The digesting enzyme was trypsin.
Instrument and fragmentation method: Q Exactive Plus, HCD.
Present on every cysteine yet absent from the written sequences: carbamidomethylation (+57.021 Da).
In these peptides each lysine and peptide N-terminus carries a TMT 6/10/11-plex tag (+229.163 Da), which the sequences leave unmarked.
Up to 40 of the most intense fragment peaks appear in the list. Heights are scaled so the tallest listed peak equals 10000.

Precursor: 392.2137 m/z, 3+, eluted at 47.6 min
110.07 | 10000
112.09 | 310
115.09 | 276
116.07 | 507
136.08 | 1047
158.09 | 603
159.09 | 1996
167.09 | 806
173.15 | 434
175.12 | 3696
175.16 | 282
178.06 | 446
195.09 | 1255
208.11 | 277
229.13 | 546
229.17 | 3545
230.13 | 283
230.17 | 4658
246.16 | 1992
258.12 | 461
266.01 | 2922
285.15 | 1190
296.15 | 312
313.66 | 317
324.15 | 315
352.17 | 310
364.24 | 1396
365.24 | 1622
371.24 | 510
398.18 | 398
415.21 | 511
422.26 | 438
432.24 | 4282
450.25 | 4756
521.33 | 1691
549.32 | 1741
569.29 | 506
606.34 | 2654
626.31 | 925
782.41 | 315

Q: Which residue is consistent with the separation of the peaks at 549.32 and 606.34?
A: Difference 57.02, in line with glycine (G) (residue mass 57.02).

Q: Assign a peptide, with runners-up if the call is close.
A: YGVGHWAR
Match probability: 0.99
Also possible: none found

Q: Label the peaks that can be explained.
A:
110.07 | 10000 [imm H]
112.09 | 310 [imm R-NH3]
115.09 | 276 [?]
116.07 | 507 [?]
136.08 | 1047 [imm Y]
158.09 | 603 [y1-NH3]
159.09 | 1996 [imm W]
167.09 | 806 [int(GH-CO)]
173.15 | 434 [?]
175.12 | 3696 [y1]
175.16 | 282 [?]
178.06 | 446 [?]
195.09 | 1255 [int(GH)]
208.11 | 277 [y3-NH3 2+]
229.13 | 546 [y2-NH3]
229.17 | 3545 [?]
230.13 | 283 [int(WA-CO)]
230.17 | 4658 [intact tag]
246.16 | 1992 [y2]
258.12 | 461 [int(WA)]
266.01 | 2922 [?]
285.15 | 1190 [y4 2+]
296.15 | 312 [int(HW-CO)]
313.66 | 317 [y5 2+]
324.15 | 315 [int(HW)]
352.17 | 310 [?]
364.24 | 1396 [?]
365.24 | 1622 [a1]
371.24 | 510 [?]
398.18 | 398 [?]
415.21 | 511 [y3-NH3]
422.26 | 438 [a2]
432.24 | 4282 [y3]
450.25 | 4756 [b2]
521.33 | 1691 [a3]
549.32 | 1741 [b3]
569.29 | 506 [y4]
606.34 | 2654 [b4]
626.31 | 925 [y5]
782.41 | 315 [y7]

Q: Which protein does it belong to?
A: snRNA-activating protein complex subunit 4 (Snapc4, Q8BP86), residues 471 to 478.

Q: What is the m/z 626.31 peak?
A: The m/z 626.31 peak is y5, meaning the last 5 residues (GHWAR), charge 1+.